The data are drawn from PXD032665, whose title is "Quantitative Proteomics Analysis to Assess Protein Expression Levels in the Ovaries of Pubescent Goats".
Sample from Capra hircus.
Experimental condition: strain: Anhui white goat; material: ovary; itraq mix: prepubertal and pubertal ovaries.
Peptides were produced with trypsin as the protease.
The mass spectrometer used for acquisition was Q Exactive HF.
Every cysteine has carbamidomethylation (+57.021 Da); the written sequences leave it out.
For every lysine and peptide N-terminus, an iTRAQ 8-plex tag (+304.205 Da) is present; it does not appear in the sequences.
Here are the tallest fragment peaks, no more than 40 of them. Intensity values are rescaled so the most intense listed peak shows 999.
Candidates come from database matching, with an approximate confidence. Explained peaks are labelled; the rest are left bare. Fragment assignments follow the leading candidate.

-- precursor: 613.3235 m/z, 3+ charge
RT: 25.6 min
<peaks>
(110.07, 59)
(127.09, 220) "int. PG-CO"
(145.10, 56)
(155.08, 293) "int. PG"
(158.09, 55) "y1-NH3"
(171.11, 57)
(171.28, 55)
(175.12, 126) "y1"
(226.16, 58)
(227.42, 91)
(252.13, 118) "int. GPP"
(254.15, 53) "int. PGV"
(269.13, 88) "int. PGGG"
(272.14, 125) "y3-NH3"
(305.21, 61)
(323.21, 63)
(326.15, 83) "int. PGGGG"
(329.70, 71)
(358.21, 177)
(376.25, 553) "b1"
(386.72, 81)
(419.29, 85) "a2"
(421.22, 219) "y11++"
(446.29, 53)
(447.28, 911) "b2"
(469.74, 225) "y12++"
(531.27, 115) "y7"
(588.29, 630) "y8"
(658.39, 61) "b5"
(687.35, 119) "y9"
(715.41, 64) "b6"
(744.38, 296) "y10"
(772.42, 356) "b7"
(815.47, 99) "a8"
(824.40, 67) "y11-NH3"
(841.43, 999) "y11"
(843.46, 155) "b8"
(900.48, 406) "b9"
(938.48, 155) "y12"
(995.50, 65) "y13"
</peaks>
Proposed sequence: AAPGGGGAGPPGVGGGGAGGR 99%
Modifications: only the fixed ones
Intensity explained: 88%
Backbone bonds with an ion: 13 of 20
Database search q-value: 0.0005
From protein: Oxysterol-binding protein (OSBP, A0A452DT16)
Position in protein: 18-38
Taxon: Capra hircus
Measured neutral mass: 1836.949 Da